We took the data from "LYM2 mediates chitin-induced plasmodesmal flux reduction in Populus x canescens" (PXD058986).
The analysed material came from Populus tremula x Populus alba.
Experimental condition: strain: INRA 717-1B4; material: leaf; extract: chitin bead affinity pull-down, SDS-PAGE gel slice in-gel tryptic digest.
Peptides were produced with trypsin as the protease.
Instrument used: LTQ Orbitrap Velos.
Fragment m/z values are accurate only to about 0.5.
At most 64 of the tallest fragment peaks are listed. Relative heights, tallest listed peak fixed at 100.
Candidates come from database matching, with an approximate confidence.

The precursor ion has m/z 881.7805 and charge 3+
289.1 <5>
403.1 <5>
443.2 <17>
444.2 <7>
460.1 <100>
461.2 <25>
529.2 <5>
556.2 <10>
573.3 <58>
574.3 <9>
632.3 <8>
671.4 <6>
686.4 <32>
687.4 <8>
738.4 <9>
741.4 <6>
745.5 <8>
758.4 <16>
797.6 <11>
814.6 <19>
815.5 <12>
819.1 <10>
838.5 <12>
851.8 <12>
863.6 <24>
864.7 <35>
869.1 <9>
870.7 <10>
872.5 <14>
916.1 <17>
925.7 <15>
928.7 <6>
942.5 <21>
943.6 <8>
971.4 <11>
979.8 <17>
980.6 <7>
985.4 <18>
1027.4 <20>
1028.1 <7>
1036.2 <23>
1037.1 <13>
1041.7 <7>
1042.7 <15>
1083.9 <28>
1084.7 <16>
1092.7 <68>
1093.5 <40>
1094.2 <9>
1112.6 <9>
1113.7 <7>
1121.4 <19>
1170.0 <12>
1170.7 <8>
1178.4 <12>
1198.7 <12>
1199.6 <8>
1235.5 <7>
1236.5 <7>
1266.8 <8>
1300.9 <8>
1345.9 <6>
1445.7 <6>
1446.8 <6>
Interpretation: GRDTVSQQINVTC(pam)EVQQLLGNNR
Match probability: 70%
Peak annotations:
289.1 <5> y2
403.1 <5> y3
443.2 <17> y4-NH3
444.2 <7> ?
460.1 <100> y4
461.2 <25> y4 isotope
529.2 <5> b5
556.2 <10> y5-NH3
573.3 <58> y5
574.3 <9> y5 isotope
632.3 <8> ?
671.4 <6> ?
686.4 <32> y6
687.4 <8> y6 isotope
738.4 <9> ?
741.4 <6> ?
745.5 <8> ?
758.4 <16> ?
797.6 <11> ?
814.6 <19> y7
815.5 <12> y7 isotope
819.1 <10> ?
838.5 <12> ?
851.8 <12> b15++
863.6 <24> ?
864.7 <35> ?
869.1 <9> ?
870.7 <10> ?
872.5 <14> b8
916.1 <17> ?
925.7 <15> ?
928.7 <6> ?
942.5 <21> y8
943.6 <8> y8 isotope
971.4 <11> ?
979.8 <17> b17++
980.6 <7> ?
985.4 <18> b9
1027.4 <20> ?
1028.1 <7> ?
1036.2 <23> b18++
1037.1 <13> ?
1041.7 <7> y9
1042.7 <15> ?
1083.9 <28> ?
1084.7 <16> ?
1092.7 <68> b19++
1093.5 <40> ?
1094.2 <9> ?
1112.6 <9> ?
1113.7 <7> ?
1121.4 <19> b20++
1170.0 <12> ?
1170.7 <8> y10
1178.4 <12> b21++
1198.7 <12> b11
1199.6 <8> b11 isotope
1235.5 <7> ?
1236.5 <7> ?
1266.8 <8> ?
1300.9 <8> ?
1345.9 <6> ?
1445.7 <6> y12
1446.8 <6> y12 isotope